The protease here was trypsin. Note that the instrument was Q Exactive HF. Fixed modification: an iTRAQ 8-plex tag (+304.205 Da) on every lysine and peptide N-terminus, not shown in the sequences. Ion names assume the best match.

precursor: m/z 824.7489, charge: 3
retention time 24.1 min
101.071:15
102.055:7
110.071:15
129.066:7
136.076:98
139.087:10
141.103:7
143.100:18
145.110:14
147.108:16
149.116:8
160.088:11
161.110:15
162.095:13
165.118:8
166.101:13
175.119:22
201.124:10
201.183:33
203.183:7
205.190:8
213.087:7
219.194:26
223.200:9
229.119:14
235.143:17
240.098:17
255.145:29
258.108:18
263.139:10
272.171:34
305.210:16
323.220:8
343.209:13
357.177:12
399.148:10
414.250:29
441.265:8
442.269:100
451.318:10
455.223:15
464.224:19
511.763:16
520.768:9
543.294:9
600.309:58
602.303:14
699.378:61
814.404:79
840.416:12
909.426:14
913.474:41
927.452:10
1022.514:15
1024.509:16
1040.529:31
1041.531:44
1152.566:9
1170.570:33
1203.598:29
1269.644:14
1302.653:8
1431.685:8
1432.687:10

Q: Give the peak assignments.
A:
| m/z | ion |
|---|---|
| 175.12 | y1 |
| 272.17 | y2 |
| 343.21 | y3 |
| 414.25 | y4 |
| 543.29 | y5 |
| 600.31 | y6 |
| 699.38 | y7 |
| 814.40 | y8 |
| 913.47 | y9 |
| 1041.53 | y10 |
| 1170.57 | y11 |
| 1269.64 | y12 |
| 442.27 | b1 |
| 840.42 | b5 |
| 927.45 | b6 |
| 464.22 | b6 2+ |
| 1040.53 | b7 |
| 520.77 | b7 2+ |
| 1203.60 | b8 |
| 602.30 | b8 2+ |
| 1302.65 | b9 |
| 255.15 | y2-NH3 |
| 263.14 | y5-H2O 2+ |
| 1024.51 | y10-NH3 |
| 1152.57 | y11-H2O |
| 909.43 | b6-H2O |
| 455.22 | b6-H2O 2+ |
| 1022.51 | b7-H2O |
| 511.76 | b7-H2O 2+ |
| 201.12 | int. SL |
| 213.09 | int. PD |
| 229.12 | int. VE |
| 240.10 | int. EQ-H2O |
| 258.11 | int. EQ |
| 357.18 | int. VEQ |
| 399.15 | int. PDAD |
| 101.07 | imm. Q |
| 102.06 | imm. E |
| 110.07 | imm. H |
| 136.08 | imm. Y |
| 305.21 | tag ion |

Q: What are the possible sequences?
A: HPDADSLYVEQVDVGEAAPR (99%)

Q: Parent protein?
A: Aminoacyl tRNA synthetase complex interacting multifunctional protein 1a (A0A3Q1GLS6), residues 173 to 192; the same sequence is also encoded elsewhere (other genes: 1).

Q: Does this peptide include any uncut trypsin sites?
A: No missed sites.